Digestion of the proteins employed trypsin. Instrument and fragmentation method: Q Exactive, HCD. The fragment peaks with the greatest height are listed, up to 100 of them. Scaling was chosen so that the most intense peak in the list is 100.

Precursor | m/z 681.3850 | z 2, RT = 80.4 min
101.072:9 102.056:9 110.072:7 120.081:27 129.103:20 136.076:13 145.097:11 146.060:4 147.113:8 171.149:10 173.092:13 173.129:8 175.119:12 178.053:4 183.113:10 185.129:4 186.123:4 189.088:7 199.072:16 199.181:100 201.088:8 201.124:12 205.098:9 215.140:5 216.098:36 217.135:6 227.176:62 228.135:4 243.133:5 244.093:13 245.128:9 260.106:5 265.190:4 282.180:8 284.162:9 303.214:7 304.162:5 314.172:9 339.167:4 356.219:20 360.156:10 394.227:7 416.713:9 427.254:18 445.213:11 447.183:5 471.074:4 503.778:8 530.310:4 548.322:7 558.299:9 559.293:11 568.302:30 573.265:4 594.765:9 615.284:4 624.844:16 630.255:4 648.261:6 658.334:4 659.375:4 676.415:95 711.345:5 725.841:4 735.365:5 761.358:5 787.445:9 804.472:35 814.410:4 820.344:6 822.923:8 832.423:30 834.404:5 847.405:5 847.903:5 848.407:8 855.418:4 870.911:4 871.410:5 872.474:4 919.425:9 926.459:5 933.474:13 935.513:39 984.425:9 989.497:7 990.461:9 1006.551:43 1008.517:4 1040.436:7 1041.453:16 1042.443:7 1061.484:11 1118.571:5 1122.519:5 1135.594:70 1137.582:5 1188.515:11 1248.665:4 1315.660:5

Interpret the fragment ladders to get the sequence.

For precursor m/z 681.3850 and charge 2+: neutral mass 1360.755 Da.

Stepping through the y ions from the C-terminus, beginning from water plus a proton (19.018):
y1 147.113: +128.095 = K
y2 303.214: +156.101 = R
y? 676.415: +373.201 = a stretch of undetermined residues
y? 804.472: +128.057 = Q
y? 935.513: +131.041 = M
y? 1006.551: +71.038 = A
y? 1135.594: +129.043 = E
y? 1248.665: +113.071 = L/I
Whole peptide (MH+) minus the last y ion: 113.10 = L/I

With a proton (1.007) as the starting point, the b ladder from the N-terminus reads:
b2 227.176: +226.169 = a gap consistent with L/I + L/I
b3 356.219: +129.043 = E
b4 427.254: +71.035 = A
b5 558.299: +131.045 = M

Partial sequence: LLEAMQ[gap 373.201]RK. Leu and Ile weigh the same, so both are written L.

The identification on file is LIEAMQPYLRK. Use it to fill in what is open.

- PYL: calculated 373.200, observed 373.201
Its calculated mass is 1360.754 Da, and the precursor gives 1360.755.

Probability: 99%
Explained peaks: [(101.072, "immonium Q"), (102.056, "immonium E"), (129.103, "y1-H2O"), (136.076, "immonium Y"), (147.113, "y1"), (173.092, "int. EA-CO"), (199.181, "a2"), (201.088, "int. EA"), (215.140, "int. IE-CO"), (227.176, "b2"), (243.133, "int. IE"), (260.106, "int. MQ"), (303.214, "y2"), (314.172, "int. IEA"), (356.219, "b3"), (394.227, "y6-NH3++"), (427.254, "b4"), (445.213, "int. IEAM"), (503.778, "y8++"), (530.310, "int. PYLR"), (558.299, "b5"), (559.293, "y9-H2O++"), (568.302, "y9++"), (624.844, "y10++"), (676.415, "y5"), (787.445, "y6-NH3"), (804.472, "y6"), (935.513, "y7"), (1006.551, "y8"), (1118.571, "y9-NH3"), (1135.594, "y9"), (1248.665, "y10")]